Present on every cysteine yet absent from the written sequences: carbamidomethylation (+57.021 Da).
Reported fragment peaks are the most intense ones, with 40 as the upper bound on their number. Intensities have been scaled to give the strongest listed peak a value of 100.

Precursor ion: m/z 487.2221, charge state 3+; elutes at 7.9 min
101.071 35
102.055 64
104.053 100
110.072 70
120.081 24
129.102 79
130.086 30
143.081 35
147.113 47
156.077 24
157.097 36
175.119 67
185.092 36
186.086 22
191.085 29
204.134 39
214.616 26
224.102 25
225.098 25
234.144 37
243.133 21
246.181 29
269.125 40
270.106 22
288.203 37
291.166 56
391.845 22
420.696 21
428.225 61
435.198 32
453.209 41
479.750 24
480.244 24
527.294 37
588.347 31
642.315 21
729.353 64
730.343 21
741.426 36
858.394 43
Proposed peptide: QGTPSMESDVHSGK
Certainty: 0.99
PTMs: none | Elemental formula: C58H94N18O24S | Monoisotopic mass: 1458.6409 Da | Mass error: +2.4 ppm | Cleavages seen: 10 of 13 | Protein's organism: Chlamydomonas reinhardtii
Assignments:
  147.113 y1
  204.134 y2
  291.166 y3
  428.225 y4
  214.616 y4++
  527.294 y5
  642.315 y6
  729.353 y7
  858.394 y8
  391.845 y11+++
  186.086 b2
  129.102 y1-H2O
  130.086 y1-NH3
  420.696 y8-H2O++
  269.125 b3-H2O
  270.106 b3-NH3
  453.209 b5-H2O
  101.071 a1
  157.097 int. PS-CO
  185.092 int. PS
  225.098 int. HS
  102.055 immonium E
  104.053 immonium M
  110.072 immonium H

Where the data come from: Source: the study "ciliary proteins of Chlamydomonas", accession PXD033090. Sample origin: Chlamydomonas reinhardtii. Experimental condition: strain: 21gr (CC-1690, mt+); genotype: wild type; material: cilia. Digestion enzyme: trypsin. For these measurements the instrument was Q Exactive HF and fragmentation was done by HCD.